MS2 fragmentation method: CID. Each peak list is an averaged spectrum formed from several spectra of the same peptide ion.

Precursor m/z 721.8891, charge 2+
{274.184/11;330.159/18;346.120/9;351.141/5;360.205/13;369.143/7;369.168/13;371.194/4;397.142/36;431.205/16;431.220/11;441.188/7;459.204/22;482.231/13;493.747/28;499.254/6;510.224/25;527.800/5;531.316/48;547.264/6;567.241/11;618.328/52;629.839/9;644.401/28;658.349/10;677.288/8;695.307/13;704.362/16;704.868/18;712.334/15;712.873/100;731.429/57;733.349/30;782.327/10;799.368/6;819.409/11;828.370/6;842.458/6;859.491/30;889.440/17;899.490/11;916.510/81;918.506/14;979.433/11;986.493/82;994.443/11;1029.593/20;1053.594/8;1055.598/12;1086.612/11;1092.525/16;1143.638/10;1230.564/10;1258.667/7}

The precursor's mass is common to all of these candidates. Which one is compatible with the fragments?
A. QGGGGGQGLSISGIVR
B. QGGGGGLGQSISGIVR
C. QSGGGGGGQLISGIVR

Answer B: QGGGGGLGQSISGIVR.

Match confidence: confident, 99%
Peak annotations: y2 274.184; b6-NH3 397.142; b7-NH3 510.224; y5 531.316; b8-NH3 567.241; y6 644.401; b9-NH3 695.307; b9 712.334; precursor-H2O++ 712.873; y7 731.429; b10-NH3 782.327; b10 799.368; y8-NH3 842.458; y8 859.491; y9-NH3 899.490; y9 916.510; y10 1029.593; y11 1086.612; y12 1143.638